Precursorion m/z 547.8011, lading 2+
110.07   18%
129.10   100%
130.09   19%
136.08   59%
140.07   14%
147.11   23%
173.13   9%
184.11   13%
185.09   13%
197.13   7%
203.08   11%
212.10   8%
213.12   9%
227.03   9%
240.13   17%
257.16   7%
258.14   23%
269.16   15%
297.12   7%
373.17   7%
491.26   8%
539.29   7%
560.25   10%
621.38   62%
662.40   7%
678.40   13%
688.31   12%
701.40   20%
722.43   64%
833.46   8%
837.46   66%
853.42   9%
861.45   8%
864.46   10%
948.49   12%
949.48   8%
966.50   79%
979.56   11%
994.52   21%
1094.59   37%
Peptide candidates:
#1 KEDTPVRHL 0.99
Elemental formula: C47H79N15O15 | Precursor error: -0.3 ppm | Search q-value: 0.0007 | Species: Homo sapiens | Observed mass: 1093.588 Da | Order not fixed by the main ion series: P5-R7, H8-L9
Matched peaks:
* 110.07 = imm(H)
* 197.13 = internal PV
* 240.13 = b2-H2O
* 258.14 = b2
* 269.16 = y2
* 373.17 = b3
* 539.29 = p-NH3++
* 621.38 = y5
* 722.43 = y6
* 837.46 = y7
* 948.49 = y8-H2O
* 949.48 = y8-NH3
* 966.50 = y8
* 1094.59 = p

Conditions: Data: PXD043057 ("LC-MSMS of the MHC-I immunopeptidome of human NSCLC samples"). Origin (species): Homo sapiens. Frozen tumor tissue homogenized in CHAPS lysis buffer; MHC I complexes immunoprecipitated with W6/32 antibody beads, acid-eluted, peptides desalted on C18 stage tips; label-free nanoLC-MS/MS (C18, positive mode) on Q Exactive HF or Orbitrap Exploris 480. Sample details: material: lung tumor tissue; clinical group: non-small cell lung carcinoma; extract: MHC class I immunoprecipitation (W6/32), eluted peptides. Protease digestion: not performed.